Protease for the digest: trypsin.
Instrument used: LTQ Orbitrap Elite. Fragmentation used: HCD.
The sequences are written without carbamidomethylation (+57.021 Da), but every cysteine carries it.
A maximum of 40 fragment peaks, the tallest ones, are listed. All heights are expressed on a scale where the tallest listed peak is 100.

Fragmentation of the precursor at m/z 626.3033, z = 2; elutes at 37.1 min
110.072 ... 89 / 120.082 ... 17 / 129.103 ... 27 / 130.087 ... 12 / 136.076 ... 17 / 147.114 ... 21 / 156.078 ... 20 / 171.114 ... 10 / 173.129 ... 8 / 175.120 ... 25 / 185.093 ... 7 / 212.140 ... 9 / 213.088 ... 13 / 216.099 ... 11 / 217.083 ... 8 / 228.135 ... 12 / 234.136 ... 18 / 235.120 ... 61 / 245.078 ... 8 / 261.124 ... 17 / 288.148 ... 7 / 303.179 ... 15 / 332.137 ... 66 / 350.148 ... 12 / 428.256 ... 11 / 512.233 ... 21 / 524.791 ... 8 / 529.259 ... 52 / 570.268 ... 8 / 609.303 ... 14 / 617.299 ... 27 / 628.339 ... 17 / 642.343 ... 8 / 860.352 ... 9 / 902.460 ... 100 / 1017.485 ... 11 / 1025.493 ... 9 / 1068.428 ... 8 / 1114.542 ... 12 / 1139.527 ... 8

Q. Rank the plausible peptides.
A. HPDPYIPPCR (high, 99%)

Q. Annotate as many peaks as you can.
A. 110.072 -> immonium H | 136.076 -> immonium Y | 175.120 -> y1 | 185.093 -> internal PD-28 | 213.088 -> internal PD | 235.120 -> b2 | 261.124 -> internal PY | 332.137 -> b3-18 | 350.148 -> b3 | 512.233 -> y4-17 | 529.259 -> y4 | 617.299 -> precursor-18^2 | 642.343 -> y5 | 902.460 -> y7 | 1017.485 -> y8 | 1114.542 -> y9